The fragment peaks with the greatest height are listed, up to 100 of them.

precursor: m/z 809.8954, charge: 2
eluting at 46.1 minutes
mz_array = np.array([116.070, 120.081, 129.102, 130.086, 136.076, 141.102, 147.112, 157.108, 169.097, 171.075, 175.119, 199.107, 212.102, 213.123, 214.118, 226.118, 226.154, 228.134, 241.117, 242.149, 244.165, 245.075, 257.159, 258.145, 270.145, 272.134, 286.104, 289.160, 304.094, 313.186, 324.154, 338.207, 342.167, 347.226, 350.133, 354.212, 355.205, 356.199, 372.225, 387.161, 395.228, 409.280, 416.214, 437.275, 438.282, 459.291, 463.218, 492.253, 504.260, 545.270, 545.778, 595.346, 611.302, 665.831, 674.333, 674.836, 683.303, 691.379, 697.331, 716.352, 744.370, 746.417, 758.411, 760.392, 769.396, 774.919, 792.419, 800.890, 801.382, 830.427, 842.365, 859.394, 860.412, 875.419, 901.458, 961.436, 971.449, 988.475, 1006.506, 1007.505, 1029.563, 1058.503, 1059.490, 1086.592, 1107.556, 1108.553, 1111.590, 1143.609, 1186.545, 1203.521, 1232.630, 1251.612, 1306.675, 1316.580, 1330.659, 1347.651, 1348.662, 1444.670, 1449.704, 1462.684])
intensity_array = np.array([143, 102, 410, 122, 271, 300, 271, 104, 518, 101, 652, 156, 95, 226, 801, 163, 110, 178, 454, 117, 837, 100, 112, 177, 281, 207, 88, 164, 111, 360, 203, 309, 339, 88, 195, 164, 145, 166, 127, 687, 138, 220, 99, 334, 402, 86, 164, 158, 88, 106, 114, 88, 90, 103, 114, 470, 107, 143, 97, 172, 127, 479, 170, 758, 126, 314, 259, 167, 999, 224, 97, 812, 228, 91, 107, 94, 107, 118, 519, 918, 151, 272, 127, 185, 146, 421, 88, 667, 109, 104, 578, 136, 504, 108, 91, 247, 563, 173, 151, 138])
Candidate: RDDMLLDENTLQR [99%]
Modifications: none
Formula: C65H111N21O25S
Calculated mass: 1617.7781 Da
Precursor mass error: -1.1 ppm
Explained intensity: 24%
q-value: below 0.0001
Measured neutral mass: 1617.776 Da
Peak labels: 175.119 y1, 760.392 y6, 875.419 y7, 1232.630 y10, 1347.651 y11, 674.333 y11 2+, 1462.684 y12, 272.134 b2, 387.161 b3, 744.370 b6, 859.394 b7, 1203.521 b10, 1444.670 b12, 157.108 y1-H2O, 842.365 b7-NH3, 800.890 precursor-H2O 2+, 801.382 precursor-NH3 2+

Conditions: The sample material stems from Maribacter sp. MAR_2009_72. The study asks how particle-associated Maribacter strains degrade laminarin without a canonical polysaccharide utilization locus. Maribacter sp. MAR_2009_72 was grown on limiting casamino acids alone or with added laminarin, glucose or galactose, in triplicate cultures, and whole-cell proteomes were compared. Recorded for this sample: strain: MAR_2009_72 (DSM 29384); material: cells; medium: HaHa_100V with 0.3 g/L casamino acids; treatment: galactose; dose: 2 g/L; time: harvest at OD600 0.25. Cleaved with trypsin. The mass spectrometer used was Q Exactive HF, with HCD as the fragmentation method.